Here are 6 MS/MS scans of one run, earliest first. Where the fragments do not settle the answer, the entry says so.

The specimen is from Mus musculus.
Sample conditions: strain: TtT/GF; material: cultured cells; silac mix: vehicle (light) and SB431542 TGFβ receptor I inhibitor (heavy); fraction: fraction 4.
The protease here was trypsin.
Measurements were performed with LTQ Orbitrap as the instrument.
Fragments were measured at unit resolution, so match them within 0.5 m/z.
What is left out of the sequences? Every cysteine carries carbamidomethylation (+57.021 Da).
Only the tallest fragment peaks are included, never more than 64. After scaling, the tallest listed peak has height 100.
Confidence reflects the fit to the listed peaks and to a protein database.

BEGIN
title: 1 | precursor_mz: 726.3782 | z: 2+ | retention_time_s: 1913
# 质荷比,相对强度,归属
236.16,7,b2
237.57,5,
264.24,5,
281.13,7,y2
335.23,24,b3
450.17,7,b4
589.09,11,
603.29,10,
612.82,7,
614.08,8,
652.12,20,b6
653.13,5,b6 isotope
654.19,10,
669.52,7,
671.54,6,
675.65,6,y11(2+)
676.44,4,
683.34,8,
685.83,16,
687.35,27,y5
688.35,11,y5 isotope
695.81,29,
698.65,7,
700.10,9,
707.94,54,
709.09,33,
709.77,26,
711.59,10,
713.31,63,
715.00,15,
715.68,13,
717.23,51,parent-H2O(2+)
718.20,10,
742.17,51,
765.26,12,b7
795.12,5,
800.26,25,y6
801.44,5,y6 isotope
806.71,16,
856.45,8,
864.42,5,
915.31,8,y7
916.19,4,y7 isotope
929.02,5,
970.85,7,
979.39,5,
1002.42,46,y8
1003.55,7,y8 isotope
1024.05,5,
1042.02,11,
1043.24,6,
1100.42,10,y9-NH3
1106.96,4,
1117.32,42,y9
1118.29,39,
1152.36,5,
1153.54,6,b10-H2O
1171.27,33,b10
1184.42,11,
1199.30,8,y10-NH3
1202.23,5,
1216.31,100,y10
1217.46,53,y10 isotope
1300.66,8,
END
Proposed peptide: TK[+6.0201]VDSDLYNEQK[+6.0201]
How sure: 99%

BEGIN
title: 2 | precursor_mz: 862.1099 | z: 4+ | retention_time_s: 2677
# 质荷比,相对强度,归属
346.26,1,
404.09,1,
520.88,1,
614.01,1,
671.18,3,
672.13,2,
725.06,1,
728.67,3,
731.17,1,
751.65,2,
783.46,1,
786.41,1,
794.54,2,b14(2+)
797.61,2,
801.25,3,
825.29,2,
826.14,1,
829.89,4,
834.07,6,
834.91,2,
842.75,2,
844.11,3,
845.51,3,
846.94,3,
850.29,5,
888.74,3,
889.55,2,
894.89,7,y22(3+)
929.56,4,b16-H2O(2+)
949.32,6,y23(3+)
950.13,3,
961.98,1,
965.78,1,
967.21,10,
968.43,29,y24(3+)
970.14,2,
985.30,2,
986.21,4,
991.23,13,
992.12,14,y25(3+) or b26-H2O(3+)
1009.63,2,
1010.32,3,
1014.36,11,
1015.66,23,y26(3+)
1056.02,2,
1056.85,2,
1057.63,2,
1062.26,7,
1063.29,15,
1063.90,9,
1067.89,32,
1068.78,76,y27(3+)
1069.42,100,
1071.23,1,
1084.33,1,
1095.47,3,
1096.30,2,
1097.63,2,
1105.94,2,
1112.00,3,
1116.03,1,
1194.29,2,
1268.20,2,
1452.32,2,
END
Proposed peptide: IQCAAGYEQSEHNVCQDIDECTSGTHNCR[+6.0201]
How sure: 65%

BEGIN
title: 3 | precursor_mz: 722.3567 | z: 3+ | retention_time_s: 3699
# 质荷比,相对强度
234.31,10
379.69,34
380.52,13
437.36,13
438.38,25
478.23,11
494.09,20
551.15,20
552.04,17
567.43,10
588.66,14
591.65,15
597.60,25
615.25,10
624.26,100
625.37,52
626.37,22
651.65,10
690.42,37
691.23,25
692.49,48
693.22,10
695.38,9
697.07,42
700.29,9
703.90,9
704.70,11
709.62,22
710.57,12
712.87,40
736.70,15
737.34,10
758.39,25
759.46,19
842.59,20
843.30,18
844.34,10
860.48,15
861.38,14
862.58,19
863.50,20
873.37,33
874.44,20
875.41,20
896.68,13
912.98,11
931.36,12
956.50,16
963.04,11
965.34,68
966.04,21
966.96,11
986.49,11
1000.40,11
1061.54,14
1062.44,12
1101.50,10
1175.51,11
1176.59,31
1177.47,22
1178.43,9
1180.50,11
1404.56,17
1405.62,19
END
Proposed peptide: unknown

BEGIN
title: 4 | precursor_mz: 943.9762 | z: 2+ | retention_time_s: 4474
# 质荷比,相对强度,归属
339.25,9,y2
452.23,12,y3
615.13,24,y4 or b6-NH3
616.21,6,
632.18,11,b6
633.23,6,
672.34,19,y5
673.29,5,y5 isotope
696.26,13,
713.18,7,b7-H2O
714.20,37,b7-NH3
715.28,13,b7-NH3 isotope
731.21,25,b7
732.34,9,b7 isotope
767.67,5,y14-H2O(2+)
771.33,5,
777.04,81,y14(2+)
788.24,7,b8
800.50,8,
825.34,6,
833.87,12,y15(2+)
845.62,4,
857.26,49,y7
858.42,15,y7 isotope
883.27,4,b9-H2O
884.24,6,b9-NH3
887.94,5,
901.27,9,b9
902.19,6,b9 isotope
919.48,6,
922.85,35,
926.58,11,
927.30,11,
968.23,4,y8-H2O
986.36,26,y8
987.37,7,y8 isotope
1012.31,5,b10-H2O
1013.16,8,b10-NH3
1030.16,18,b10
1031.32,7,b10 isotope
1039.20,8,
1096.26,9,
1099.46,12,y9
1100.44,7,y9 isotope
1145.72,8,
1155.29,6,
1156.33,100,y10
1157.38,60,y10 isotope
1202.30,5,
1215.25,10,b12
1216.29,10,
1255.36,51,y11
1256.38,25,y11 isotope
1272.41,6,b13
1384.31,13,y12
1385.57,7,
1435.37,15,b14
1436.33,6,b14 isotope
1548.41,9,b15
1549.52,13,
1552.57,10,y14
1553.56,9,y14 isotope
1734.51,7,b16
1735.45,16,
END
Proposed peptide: GYNPAEVGLEGQGYLWK[+6.0201]
How sure: 99%

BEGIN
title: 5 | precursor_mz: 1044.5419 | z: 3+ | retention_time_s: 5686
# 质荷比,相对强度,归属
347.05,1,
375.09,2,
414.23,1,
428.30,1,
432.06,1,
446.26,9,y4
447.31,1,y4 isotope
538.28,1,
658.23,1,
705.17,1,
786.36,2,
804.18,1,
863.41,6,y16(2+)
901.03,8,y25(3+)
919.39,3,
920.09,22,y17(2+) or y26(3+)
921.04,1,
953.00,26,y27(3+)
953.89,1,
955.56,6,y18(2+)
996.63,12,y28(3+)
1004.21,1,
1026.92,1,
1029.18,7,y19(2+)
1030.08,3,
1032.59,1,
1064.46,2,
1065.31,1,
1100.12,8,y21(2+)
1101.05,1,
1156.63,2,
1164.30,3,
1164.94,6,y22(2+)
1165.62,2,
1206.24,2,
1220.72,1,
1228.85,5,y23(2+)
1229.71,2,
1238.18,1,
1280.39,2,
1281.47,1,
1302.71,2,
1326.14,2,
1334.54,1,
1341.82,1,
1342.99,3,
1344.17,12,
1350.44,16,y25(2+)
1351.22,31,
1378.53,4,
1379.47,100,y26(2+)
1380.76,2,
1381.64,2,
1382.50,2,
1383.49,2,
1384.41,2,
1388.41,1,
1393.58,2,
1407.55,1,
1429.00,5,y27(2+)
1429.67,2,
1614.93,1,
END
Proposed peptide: GSMVGPFQEAAFALPVSGMDK[+6.0201]PVFTDPPVK[+6.0201]
How sure: 90%

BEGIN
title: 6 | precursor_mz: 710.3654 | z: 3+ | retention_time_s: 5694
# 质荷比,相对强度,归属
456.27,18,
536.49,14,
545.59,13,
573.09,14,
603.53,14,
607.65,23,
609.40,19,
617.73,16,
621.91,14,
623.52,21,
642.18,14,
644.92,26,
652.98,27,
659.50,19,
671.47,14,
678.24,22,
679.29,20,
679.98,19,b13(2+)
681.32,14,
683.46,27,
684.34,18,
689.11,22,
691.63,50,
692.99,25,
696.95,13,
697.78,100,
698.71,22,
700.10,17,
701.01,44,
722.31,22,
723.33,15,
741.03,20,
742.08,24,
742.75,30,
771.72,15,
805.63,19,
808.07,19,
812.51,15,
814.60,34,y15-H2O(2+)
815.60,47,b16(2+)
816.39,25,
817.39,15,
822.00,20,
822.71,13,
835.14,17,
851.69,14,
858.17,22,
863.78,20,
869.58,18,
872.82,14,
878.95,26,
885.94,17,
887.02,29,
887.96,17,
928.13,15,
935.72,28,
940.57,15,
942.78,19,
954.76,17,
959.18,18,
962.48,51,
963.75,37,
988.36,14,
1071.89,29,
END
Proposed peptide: IAAVEALCMLAQSSPSFAEK[+6.0201]
How sure: 35%